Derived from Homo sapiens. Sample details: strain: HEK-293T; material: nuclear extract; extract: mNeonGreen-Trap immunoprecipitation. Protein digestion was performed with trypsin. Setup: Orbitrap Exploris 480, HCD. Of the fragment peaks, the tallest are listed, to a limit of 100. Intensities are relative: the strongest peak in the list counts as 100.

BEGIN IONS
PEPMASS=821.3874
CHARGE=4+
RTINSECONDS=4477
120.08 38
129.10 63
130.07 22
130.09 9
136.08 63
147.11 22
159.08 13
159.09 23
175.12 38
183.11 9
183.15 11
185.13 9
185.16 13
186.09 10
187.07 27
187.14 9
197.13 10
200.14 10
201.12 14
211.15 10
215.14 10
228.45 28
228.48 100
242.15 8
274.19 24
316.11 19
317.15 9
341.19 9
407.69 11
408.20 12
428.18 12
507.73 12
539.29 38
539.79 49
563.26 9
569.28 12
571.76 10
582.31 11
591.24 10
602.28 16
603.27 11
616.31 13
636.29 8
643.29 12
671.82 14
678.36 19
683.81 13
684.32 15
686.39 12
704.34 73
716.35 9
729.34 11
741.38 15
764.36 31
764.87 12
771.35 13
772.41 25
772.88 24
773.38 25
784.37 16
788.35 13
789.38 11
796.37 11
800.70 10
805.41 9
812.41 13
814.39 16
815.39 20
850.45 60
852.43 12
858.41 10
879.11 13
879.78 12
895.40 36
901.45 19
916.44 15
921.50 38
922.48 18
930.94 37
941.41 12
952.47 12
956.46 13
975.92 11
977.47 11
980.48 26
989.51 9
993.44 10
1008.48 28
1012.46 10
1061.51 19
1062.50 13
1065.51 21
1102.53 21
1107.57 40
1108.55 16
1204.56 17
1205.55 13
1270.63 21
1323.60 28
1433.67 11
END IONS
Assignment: LRSYEDMIGEEVPSDQYYWAPLAQHER, probability 98%
Modifications: none
Formula: C146H212N38O47S
Calculated mass: 3281.5088 Da
Error: +3.6 ppm
Intensity explained: 31%
Cleavages seen: 13 of 26
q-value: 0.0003
From protein: Catenin delta-1 (CTNND1, O60716)
Measured neutral mass: 3281.520 Da
Stretches of unproven order: L1-D6, P13-Q16, P21-A23, Q24-E26
What each peak is:
m/z 175.12: y1
m/z 569.28: y4
m/z 850.45: y7
m/z 921.50: y8
m/z 1107.57: y9
m/z 1270.63: y10
m/z 1433.67: y11
m/z 930.94: y15^2+
m/z 980.48: y16^2+
m/z 764.36: b6
m/z 895.40: b7
m/z 1008.48: b8
m/z 1065.51: b9
m/z 1323.60: b11
m/z 772.88: y12-NH3^2+
m/z 316.11: int. GEE
m/z 428.18: int. PSDQ
m/z 591.24: int. PSDQY
m/z 136.08: Y immonium
m/z 159.09: W immonium
m/z 773.38: y12-NH3^2+ isotope